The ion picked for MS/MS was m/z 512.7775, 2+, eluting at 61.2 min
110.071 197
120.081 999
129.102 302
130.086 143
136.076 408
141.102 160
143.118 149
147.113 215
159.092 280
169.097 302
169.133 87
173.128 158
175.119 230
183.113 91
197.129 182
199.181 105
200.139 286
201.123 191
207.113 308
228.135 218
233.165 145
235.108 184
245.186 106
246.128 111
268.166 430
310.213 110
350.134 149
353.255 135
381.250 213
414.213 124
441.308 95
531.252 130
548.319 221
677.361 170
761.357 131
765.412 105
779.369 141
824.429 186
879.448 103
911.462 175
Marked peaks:
175.119 y(1)+
548.319 y(4)+
677.361 y(5)+
824.429 y(6)+
911.462 y(7)+
201.123 b(2)+
183.113 b(2)-H2O+
173.128 a(2)+
120.081 imm(F)
136.076 imm(Y)
ID: LSFEYLPR
Confidence: 0.99
PTMs: none | Elemental formula: C49H73N11O13 | Error: +1.5 ppm | Bond coverage: 5 of 7 | Source protein: Iron-containing alcohol dehydrogenase (GQ588_05000, A0A857DHD7) | Neutral mass: 1023.540 Da

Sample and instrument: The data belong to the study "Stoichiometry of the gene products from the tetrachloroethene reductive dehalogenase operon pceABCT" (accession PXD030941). The sample analysed here came from Dehalobacter restrictus. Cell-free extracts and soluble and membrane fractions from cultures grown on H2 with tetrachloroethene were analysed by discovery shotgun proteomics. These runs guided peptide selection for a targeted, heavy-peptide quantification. Enzyme: trypsin. Fragmentation: HCD; instrument: Orbitrap Exploris 480.